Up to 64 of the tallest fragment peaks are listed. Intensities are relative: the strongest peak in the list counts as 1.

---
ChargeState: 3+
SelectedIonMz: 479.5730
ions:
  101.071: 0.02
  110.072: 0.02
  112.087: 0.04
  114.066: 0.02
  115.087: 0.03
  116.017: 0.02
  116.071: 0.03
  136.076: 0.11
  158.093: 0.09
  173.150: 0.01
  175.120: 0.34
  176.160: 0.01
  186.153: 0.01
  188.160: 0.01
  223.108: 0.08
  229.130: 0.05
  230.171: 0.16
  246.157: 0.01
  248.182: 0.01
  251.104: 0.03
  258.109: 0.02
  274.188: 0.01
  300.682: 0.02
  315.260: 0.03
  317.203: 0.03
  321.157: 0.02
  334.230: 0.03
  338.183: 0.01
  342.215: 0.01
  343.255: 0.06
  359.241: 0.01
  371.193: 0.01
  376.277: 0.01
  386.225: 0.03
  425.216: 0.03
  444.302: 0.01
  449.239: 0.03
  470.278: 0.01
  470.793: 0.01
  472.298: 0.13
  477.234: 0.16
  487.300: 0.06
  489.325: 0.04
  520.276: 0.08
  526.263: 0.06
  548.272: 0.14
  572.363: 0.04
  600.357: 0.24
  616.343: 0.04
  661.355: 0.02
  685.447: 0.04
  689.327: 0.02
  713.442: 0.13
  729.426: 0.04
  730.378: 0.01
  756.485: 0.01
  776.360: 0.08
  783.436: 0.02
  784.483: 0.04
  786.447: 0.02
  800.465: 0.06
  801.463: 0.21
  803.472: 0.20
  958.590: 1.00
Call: [TMT6plex]-SC[Carbamidomethyl]AISYTSYR
Probability: 0.99
Close rivals: -
Chemical formula: C59[13C]4H98N15[15N]O20S | Theoretical neutral mass: 1435.6969 Da | Precursor mass error: +0.2 ppm | Intensity explained: 32% | Cleavages seen: 9 of 9 | Species: Homo sapiens | Neutral mass: 1435.697 Da | Residues whose order the peaks leave open: none
Interpreted peaks: y1 = 175.120; y2 = 338.183; y3 = 425.216; y4 = 526.263; y5 = 689.327; y6 = 776.360; b1 = 317.203; b2 = 477.234; b3 = 548.272; b4 = 661.355; y1-NH3 = 158.093; y2-NH3 = 321.157; b5-H2O = 730.378; a2 = 449.239; a3 = 520.276; imm(R-NH3) = 112.087; imm(Y) = 136.076; tag ion = 230.171

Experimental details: Sample: Homo sapiens. Proteins were subjected to digestion with trypsin. The measurements were made on Q Exactive HF-X. Peaks come from MaxQuant's processed lists, in which most multiply charged fragments are given as 1+.